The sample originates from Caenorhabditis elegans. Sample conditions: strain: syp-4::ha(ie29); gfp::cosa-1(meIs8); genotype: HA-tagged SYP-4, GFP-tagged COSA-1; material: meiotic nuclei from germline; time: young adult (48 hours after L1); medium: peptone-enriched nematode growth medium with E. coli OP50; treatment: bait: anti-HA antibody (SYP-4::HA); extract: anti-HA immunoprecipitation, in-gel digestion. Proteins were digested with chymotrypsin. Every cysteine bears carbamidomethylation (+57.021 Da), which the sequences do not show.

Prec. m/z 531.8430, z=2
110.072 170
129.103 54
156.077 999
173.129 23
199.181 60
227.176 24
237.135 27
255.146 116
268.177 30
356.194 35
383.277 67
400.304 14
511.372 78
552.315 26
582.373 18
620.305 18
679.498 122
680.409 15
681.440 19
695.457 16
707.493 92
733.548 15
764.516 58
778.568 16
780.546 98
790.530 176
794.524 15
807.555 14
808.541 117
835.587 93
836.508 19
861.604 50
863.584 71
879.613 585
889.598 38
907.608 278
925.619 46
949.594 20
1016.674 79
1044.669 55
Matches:
  IIRKPVTVH [very high]
Calculated monoisotopic mass: 1061.6709 Da | Precursor mass error: +0.5 ppm | Matched intensity: 82% | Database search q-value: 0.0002 | Source protein: Large ribosomal subunit protein eL19 (rpl-19, O02639) | Position in protein: 50-58 | Taxon: Caenorhabditis elegans | Specificity: one end was not made by the enzyme | Residues the ladder does not order: P5-V6
Interpreted peaks: 110.07 [H immonium] | 156.08 [y1+] | 199.18 [a2+] | 227.18 [b2+] | 237.14 [y2-H2O+] | 255.15 [y2+] | 356.19 [y3+] | 383.28 [b3+] | 511.37 [b4+] | 552.32 [y5+] | 679.50 [a6+] | 680.41 [y6+] | 707.49 [b6+] | 780.55 [a7+] | 790.53 [b7-H2O+] | 808.54 [b7+] | 836.51 [y7+] | 879.61 [a8+] | 889.60 [b8-H2O+] | 907.61 [b8+] | 949.59 [y8+]